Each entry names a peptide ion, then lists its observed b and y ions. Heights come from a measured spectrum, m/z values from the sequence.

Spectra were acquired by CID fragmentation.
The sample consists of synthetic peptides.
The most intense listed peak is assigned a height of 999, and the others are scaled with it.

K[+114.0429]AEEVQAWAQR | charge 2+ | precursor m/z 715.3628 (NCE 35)
mz[303.178]=190 y2
mz[314.182]=310 b2
mz[374.215]=849 y3
mz[380.198]=10 y6^2
mz[400.201]=30 b6^2
mz[429.733]=20 y7^2
mz[435.719]=20 b7^2
mz[443.225]=330 b3
mz[494.254]=30 y8^2
mz[528.759]=30 b8^2
mz[558.775]=50 y9^2
mz[560.294]=929 y4
mz[564.278]=40 b9^2
mz[572.267]=350 b4
mz[594.294]=80 y10^2
mz[628.307]=30 b10^2
mz[631.331]=899 y5
mz[671.336]=849 b5
mz[759.390]=999 y6
mz[799.394]=440 b6
mz[858.458]=679 y7
mz[870.432]=539 b7
mz[987.501]=539 y8
mz[1056.511]=689 b8
mz[1116.543]=859 y9
mz[1127.548]=240 b9
mz[1187.580]=150 y10
mz[1255.607]=150 b10

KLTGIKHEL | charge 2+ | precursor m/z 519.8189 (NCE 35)
mz[242.186]=120 b2
mz[261.145]=40 y2
mz[343.234]=30 b3
mz[389.750]=60 b7^2
mz[398.203]=410 y3
mz[399.229]=150 y7^2
mz[400.255]=20 b4
mz[454.272]=999 b8^2
mz[455.771]=210 y8^2
mz[513.340]=170 b5
mz[526.298]=70 y4
mz[639.382]=30 y5
mz[641.434]=340 b6
mz[696.404]=140 y6
mz[778.493]=100 b7
mz[797.452]=569 y7
mz[910.536]=260 y8

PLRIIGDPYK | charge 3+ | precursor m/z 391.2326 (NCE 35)
mz[147.113]=50 y1
mz[184.126]=10 b3^2
mz[211.144]=30 b2
mz[240.668]=10 b4^2
mz[261.632]=40 y4^2
mz[297.210]=70 b5^2
mz[310.176]=30 y2
mz[367.245]=20 b3
mz[383.235]=999 b7^2
mz[407.229]=480 y3
mz[431.761]=20 b8^2
mz[480.329]=30 b4
mz[481.277]=30 y8^2
mz[513.293]=20 b9^2
mz[522.256]=20 y4
mz[537.819]=100 y9^2
mz[579.277]=40 y5
mz[765.462]=20 b7
mz[862.515]=10 b8

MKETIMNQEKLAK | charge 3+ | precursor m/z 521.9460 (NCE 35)
mz[147.113]=30 y1
mz[166.121]=20 y3^2
mz[195.096]=50 b3^2
mz[218.150]=210 y2
mz[230.168]=10 y4^2
mz[260.143]=809 b2
mz[302.162]=20 b5^2
mz[331.234]=330 y3
mz[358.719]=60 y6^2
mz[367.682]=130 b6^2
mz[389.185]=160 b3
mz[415.740]=230 y7^2
mz[424.704]=100 b7^2
mz[459.329]=60 y4
mz[481.260]=529 y8^2
mz[488.733]=160 b8^2
mz[490.233]=240 b4
mz[537.802]=110 y9^2
mz[553.254]=40 b9^2
mz[588.372]=140 y5
mz[603.317]=699 b5
mz[617.302]=450 b10^2
mz[652.848]=709 y11^2
mz[673.844]=460 b11^2
mz[709.363]=619 b12^2
mz[716.895]=999 y12^2
mz[734.358]=370 b6
mz[830.473]=400 y7
mz[961.514]=40 y8
mz[1105.502]=30 b9
mz[1175.645]=30 y10

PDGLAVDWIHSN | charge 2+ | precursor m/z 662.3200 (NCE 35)
mz[220.093]=20 y2
mz[270.108]=50 b3
mz[357.152]=160 y3
mz[383.193]=30 b4
mz[386.175]=20 y6^2
mz[454.230]=190 b5
mz[470.236]=110 y4
mz[471.227]=30 y8^2
mz[527.769]=20 y9^2
mz[553.298]=729 b6
mz[556.280]=20 y10^2
mz[596.293]=999 b11^2
mz[613.794]=310 y11^2
mz[656.315]=60 y5
mz[668.325]=20 b7
mz[771.342]=430 y6
mz[854.404]=90 b8
mz[870.410]=500 y7
mz[967.488]=230 b9
mz[1104.547]=110 b10
mz[1191.579]=120 b11